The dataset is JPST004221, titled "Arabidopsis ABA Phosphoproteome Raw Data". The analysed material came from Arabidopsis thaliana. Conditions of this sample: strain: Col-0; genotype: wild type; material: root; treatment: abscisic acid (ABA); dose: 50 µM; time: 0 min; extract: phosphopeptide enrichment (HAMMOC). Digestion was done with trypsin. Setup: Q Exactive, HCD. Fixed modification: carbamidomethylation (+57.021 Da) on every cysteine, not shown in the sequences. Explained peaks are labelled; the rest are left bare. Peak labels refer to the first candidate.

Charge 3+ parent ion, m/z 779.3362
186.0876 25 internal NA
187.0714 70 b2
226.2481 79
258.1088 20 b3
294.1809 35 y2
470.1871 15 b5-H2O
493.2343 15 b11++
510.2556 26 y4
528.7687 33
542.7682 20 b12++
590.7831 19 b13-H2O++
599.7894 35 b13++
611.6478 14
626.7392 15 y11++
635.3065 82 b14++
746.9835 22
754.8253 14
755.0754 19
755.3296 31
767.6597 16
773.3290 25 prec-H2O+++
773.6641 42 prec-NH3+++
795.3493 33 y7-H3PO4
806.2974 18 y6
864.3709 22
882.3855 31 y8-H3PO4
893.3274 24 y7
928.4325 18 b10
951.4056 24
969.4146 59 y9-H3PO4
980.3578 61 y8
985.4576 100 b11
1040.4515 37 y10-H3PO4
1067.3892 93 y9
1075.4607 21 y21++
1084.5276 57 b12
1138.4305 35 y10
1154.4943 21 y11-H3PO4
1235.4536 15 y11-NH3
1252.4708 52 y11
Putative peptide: GEATEKPSGAGVNASSSS[Phospho]ESEFK
Chance of being right: 80%
Next best: GEATEKPSGAGVNASSSSES[Phospho]EFK, 10%; GEATEKPSGAGVNASSS[Phospho]SESEFK, 5%